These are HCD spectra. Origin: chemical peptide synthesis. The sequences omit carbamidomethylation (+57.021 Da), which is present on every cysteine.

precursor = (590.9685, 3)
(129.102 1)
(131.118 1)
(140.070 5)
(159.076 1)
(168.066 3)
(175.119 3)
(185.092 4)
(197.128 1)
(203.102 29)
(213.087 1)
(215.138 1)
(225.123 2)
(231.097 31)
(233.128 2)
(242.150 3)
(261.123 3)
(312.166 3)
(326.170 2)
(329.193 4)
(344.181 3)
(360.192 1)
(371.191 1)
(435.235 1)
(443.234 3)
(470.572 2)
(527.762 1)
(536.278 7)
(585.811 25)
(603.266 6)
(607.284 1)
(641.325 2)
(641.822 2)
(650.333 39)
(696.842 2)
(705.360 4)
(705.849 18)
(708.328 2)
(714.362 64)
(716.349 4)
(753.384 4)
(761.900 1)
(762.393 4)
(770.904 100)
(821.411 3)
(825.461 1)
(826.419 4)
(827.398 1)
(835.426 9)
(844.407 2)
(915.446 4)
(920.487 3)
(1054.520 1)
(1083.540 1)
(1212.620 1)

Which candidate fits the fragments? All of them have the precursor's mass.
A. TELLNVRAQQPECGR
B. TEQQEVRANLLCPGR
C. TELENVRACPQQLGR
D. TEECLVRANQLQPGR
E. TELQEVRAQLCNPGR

The answer is E. Matched b and y fragment ions: 6 for A, 5 for B, 6 for C, 5 for D and 15 for E.

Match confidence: very high
Peak annotations: [(175.119, "y1"), (203.102, "a2"), (213.087, "b2-H2O"), (231.097, "b2"), (242.150, "int. LQ"), (312.166, "y3-NH3"), (326.170, "b3-H2O"), (329.193, "y3"), (344.181, "b3"), (371.191, "int. ELQ"), (443.234, "y4"), (527.762, "y9-NH3++"), (536.278, "y9++"), (585.811, "y10++"), (603.266, "y5"), (641.325, "y11-H2O++"), (641.822, "y11-NH3++"), (650.333, "y11++"), (705.360, "y12-H2O++"), (705.849, "y12-NH3++"), (714.362, "y12++"), (716.349, "y6"), (761.900, "y13-H2O++"), (762.393, "y13-NH3++"), (770.904, "y13++"), (826.419, "y14-H2O++"), (835.426, "y14++"), (844.407, "y7"), (915.446, "y8"), (1054.520, "y9-NH3")]